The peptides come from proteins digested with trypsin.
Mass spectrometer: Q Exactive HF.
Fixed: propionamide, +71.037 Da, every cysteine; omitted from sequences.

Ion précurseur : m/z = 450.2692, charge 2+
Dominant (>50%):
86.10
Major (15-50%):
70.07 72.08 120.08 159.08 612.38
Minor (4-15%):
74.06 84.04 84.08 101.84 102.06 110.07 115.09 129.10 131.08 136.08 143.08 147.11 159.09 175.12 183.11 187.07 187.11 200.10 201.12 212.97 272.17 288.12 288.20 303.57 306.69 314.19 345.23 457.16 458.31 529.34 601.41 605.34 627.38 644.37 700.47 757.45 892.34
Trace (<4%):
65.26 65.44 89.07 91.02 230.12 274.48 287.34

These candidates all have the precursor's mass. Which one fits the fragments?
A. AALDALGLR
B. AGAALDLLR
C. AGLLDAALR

A, namely AALDALGLR. Matched b and y ions stand at 8 for A, 3 for B and 2 for C.

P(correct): 99%
Assignments: 175.12 -> y1 | 288.20 -> y2 | 345.23 -> y3 | 458.31 -> y4 | 529.34 -> y5 | 644.37 -> y6 | 757.45 -> y7 | 143.08 -> b2 | 115.09 -> a2 | 86.10 -> immonium L/I